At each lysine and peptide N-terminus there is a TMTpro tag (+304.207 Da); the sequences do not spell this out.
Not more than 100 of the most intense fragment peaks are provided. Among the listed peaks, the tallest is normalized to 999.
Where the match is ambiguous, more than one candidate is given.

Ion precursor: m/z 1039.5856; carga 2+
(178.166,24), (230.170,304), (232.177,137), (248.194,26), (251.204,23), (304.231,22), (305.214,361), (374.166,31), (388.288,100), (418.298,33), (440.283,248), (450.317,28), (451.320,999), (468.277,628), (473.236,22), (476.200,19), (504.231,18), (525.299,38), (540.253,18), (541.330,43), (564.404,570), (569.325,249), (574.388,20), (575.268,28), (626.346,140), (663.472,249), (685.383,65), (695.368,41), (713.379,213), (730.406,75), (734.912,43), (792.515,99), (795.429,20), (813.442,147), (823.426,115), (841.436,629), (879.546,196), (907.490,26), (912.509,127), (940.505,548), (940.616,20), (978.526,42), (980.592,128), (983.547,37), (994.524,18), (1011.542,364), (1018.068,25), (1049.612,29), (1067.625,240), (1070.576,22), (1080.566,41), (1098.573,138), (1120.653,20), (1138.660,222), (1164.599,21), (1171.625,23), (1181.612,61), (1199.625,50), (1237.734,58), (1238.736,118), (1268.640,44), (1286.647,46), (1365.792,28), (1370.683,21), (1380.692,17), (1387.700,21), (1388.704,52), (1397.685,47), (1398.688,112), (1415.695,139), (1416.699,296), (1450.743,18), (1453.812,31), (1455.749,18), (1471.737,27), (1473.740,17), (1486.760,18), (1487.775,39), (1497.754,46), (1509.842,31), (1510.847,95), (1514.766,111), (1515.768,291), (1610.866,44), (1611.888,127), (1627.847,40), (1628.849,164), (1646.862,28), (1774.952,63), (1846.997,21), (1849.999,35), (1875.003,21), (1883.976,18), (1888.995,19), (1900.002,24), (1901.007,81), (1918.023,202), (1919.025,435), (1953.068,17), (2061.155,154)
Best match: YTGSQVASTSEVLK, 99%
Monoisotopic mass: 2077.1552 Da
Species: Mus musculus
Order not shown by the fragments: none
Assigned peaks:
m/z 451.320: y1
m/z 841.436: b5
m/z 468.277: b1
m/z 564.404: y2
m/z 940.505: b6
m/z 1011.542: b7
m/z 305.214: intact tag
m/z 569.325: b2
m/z 663.472: y3
m/z 440.283: a1
m/z 1067.625: y7
m/z 1138.660: y8
m/z 713.379: b4
m/z 879.546: y5
m/z 813.442: a5
m/z 626.346: b3
m/z 1415.695: b11
m/z 1098.573: b8
m/z 980.592: y6
m/z 912.509: a6
m/z 823.426: b5-18
m/z 1514.766: b12
m/z 792.515: y4
m/z 685.383: a4
m/z 1181.612: b9-18
m/z 1237.734: y9
m/z 1199.625: b9
m/z 1397.685: b11-18
m/z 1286.647: b10
m/z 1268.640: b10-18
m/z 541.330: a2
m/z 1080.566: b8-18
m/z 695.368: b4-18
m/z 1627.847: b13
m/z 983.547: a7
m/z 1509.842: y12
m/z 374.166: internal TGSQ
m/z 1049.612: y7-18
m/z 1365.792: y10
m/z 1171.625: a9
m/z 1070.576: a8
m/z 1387.700: a11
m/z 1120.653: y8-18
m/z 994.524: b7-17

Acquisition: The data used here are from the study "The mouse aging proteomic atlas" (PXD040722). The origin of the sample is Mus musculus. Protein digestion was performed with trypsin. Which instrument? Orbitrap Fusion Lumos.